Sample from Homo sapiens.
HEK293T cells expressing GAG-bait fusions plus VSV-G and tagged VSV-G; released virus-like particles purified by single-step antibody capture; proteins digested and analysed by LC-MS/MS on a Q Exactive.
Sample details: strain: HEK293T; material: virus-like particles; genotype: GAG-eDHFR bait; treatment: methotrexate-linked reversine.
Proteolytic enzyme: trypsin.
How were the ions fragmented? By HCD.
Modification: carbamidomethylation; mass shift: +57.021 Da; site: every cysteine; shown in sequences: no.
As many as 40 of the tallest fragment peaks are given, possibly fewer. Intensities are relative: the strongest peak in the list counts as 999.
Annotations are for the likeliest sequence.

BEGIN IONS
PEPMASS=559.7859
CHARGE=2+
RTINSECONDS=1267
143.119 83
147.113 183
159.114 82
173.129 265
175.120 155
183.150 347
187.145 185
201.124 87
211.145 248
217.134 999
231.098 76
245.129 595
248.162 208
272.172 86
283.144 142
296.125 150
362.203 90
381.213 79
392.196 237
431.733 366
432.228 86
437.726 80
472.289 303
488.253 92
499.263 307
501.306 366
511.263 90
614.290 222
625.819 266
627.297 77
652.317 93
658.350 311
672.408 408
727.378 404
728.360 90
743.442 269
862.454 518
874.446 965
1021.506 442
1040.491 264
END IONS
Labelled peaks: 217.134 -> a2+ | 874.446 -> y7+ | 245.129 -> b2+ | 1021.506 -> y8+ | 727.378 -> y6+ | 499.263 -> y4+ | 392.196 -> b3+ | 614.290 -> y5+ | 248.162 -> y2+ | 147.113 -> y1+ | 362.203 -> y3+ | 511.263 -> y8++ | 437.726 -> y7++
ID: PFFIDHNTK
Confidence: 99%
Modified residues: none
Calculated mass: 1117.5556 Da
Error: +1.4 ppm
Observed mass: 1117.557 Da